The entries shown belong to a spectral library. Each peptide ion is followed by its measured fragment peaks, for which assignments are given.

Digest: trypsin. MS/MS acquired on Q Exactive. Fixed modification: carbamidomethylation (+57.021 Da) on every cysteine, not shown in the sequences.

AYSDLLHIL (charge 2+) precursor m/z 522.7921
110.072 Th, 37 immonium H
119.050 Th, 3
120.081 Th, 1
136.076 Th, 100 immonium Y
138.067 Th, 1
166.062 Th, 1
178.135 Th, 1
203.067 Th, 1 int SD
207.113 Th, 50 a(2)
223.110 Th, 2
223.156 Th, 15 int LH-CO
234.125 Th, 2
235.109 Th, 7 b(2)
245.188 Th, 1 y(2)
251.151 Th, 21 int LH
269.161 Th, 1
316.151 Th, 8 int SDL
346.225 Th, 1
348.121 Th, 1 int YSD-H2O
364.236 Th, 9 y(3)-H2O
366.131 Th, 1 int YSD
382.247 Th, 10 y(3)
408.188 Th, 2
429.236 Th, 2 int SDLL
479.264 Th, 4 int DLLH
495.330 Th, 1 y(4)
538.301 Th, 12
548.284 Th, 2
566.295 Th, 20
651.386 Th, 1
679.382 Th, 5
729.352 Th, 1
810.479 Th, 2 y(7)
Match probability: 0.99

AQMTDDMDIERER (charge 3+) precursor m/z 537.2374
101.043 Th, 3
101.108 Th, 3
104.053 Th, 25 immonium M
112.087 Th, 9 immonium R-NH3
120.081 Th, 16
129.066 Th, 4
129.103 Th, 61
130.086 Th, 7
136.076 Th, 28
138.055 Th, 4
143.117 Th, 3
147.113 Th, 19
149.045 Th, 4
155.081 Th, 6
160.079 Th, 13
167.054 Th, 18
167.082 Th, 10
171.075 Th, 4
175.119 Th, 38 y(1)
179.670 Th, 3
183.076 Th, 40 b(2)-NH3
200.103 Th, 46 b(2)
205.100 Th, 10 int MT-CO
217.082 Th, 6 int TD
219.080 Th, 7
226.118 Th, 4
230.635 Th, 5 y(3)^2
231.428 Th, 3
233.096 Th, 5 int MT
235.109 Th, 3
239.095 Th, 5
248.160 Th, 18
273.010 Th, 3
299.061 Th, 51
304.160 Th, 6 y(2)
330.109 Th, 3
331.091 Th, 34
332.107 Th, 16 int TDD
334.180 Th, 4
344.976 Th, 5
352.199 Th, 2
409.215 Th, 3 y(6)^2
415.035 Th, 8
444.055 Th, 13
460.260 Th, 7 y(3)
464.234 Th, 5
475.234 Th, 2
523.255 Th, 4
528.286 Th, 4
572.281 Th, 9 y(4)-NH3
589.759 Th, 10 y(9)^2
651.533 Th, 4
685.369 Th, 7 y(5)-NH3
702.387 Th, 92 y(5)
706.803 Th, 2
762.327 Th, 5
772.392 Th, 4
800.396 Th, 7 y(6)-NH3
932.707 Th, 5
948.459 Th, 100 y(7)
1051.479 Th, 7
1063.487 Th, 52 y(8)
1081.723 Th, 5
1279.559 Th, 43 y(10)
1410.595 Th, 63 y(11)
1521.622 Th, 19 y(12)-NH3
Match probability: 0.99

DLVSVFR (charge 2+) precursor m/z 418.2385
112.088 Th, 2 immonium R-NH3
115.087 Th, 2
120.081 Th, 13 immonium F
128.633 Th, 1
129.103 Th, 8
130.086 Th, 3
136.076 Th, 4
138.092 Th, 1
141.102 Th, 6
147.113 Th, 1
149.023 Th, 25
156.102 Th, 8
158.092 Th, 6 y(1)-NH3
159.113 Th, 6 int VS-CO
175.119 Th, 18 y(1)
176.674 Th, 1
183.113 Th, 9
185.165 Th, 1
187.108 Th, 7 int VS
190.098 Th, 8
201.124 Th, 100 a(2)
229.118 Th, 22 b(2)
268.167 Th, 3
305.161 Th, 21 y(2)-NH3
322.188 Th, 3 y(2)
421.257 Th, 5 y(3)
443.790 Th, 2
443.841 Th, 2
508.289 Th, 41 y(4)
589.343 Th, 2 y(5)-H2O
607.359 Th, 37 y(5)
Match probability: 0.99

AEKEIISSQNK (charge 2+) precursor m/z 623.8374
101.072 Th, 4 immonium Q
101.110 Th, 4
103.862 Th, 3
104.202 Th, 4
129.103 Th, 100 y(1)-H2O
173.092 Th, 7 a(2)
188.662 Th, 4
221.668 Th, 4
240.135 Th, 29
244.131 Th, 6 y(2)-NH3
258.145 Th, 8
261.156 Th, 14 y(2)
267.861 Th, 4
299.853 Th, 5
327.963 Th, 4
337.149 Th, 6
372.189 Th, 7 y(3)-NH3
387.190 Th, 4 int EKE
440.214 Th, 8 b(4)-H2O
443.301 Th, 11
458.227 Th, 16 b(4)
476.245 Th, 4 y(4)
563.279 Th, 22 y(5)
571.305 Th, 7 b(5)
631.301 Th, 9
676.364 Th, 17 y(6)
677.377 Th, 6
789.443 Th, 7 y(7)
972.922 Th, 8
Match probability: 0.99

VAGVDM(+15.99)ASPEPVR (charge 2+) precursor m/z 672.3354
129.101 Th, 40 int GV-CO
130.087 Th, 7
143.118 Th, 50 a(2)
157.097 Th, 8 int GV
169.133 Th, 9
171.113 Th, 53 b(2)
175.119 Th, 34 y(1)
179.988 Th, 5
182.045 Th, 6
199.072 Th, 6
219.080 Th, 5 int M(+15.99)A
228.134 Th, 60 b(3)
263.069 Th, 14 int DM(+15.99)
272.123 Th, 5 int GVD
278.038 Th, 6
299.208 Th, 9
334.105 Th, 10 int DM(+15.99)A
354.214 Th, 24 y(3)-NH3
371.241 Th, 49 y(3)
372.985 Th, 8
426.200 Th, 8
444.098 Th, 8
444.160 Th, 9
524.667 Th, 6
584.265 Th, 8
597.335 Th, 75 y(5)
650.320 Th, 8
684.365 Th, 69 y(6)
688.411 Th, 8
755.401 Th, 62 y(7)
778.654 Th, 8
838.440 Th, 40 y(8)-CH4SO
953.462 Th, 100 y(9)-CH4SO
1017.469 Th, 15 y(9)
1109.555 Th, 17 y(11)-CH4SO
1246.460 Th, 10
1323.206 Th, 10
Match probability: 0.99

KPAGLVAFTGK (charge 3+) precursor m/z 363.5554
101.070 Th, 15
110.072 Th, 5
112.087 Th, 1
120.082 Th, 33 immonium F
128.107 Th, 9
130.065 Th, 1
130.087 Th, 15 y(1)-NH3
130.106 Th, 2
136.076 Th, 8
141.102 Th, 3
143.119 Th, 8
147.113 Th, 29 y(1)
155.120 Th, 1
158.094 Th, 1
169.098 Th, 4 b(4)-NH3^2
171.113 Th, 5
173.129 Th, 100
175.119 Th, 7
176.108 Th, 1
183.150 Th, 26
186.124 Th, 5 y(2)-H2O
187.109 Th, 2 y(2)-NH3
191.118 Th, 7
201.123 Th, 5
204.135 Th, 13 y(2)
211.145 Th, 9
226.119 Th, 10 int PAG
226.156 Th, 2 b(2)
251.048 Th, 7
257.198 Th, 47
260.197 Th, 5
263.139 Th, 2
264.182 Th, 4
268.166 Th, 27
279.180 Th, 2 b(3)-H2O
305.183 Th, 11 y(3)
311.208 Th, 8
317.220 Th, 24
339.203 Th, 6 int PAGL
347.168 Th, 6
353.256 Th, 12
354.214 Th, 3 b(4)
365.179 Th, 5
376.236 Th, 1
381.250 Th, 3
399.260 Th, 2
413.888 Th, 1
417.246 Th, 1
430.303 Th, 10
434.248 Th, 2
439.307 Th, 2 a(5)
440.291 Th, 2
443.051 Th, 2
452.252 Th, 2 y(4)
467.299 Th, 16 b(5)
523.290 Th, 3 y(5)
527.357 Th, 24
580.311 Th, 1
741.624 Th, 2
Match probability: 0.99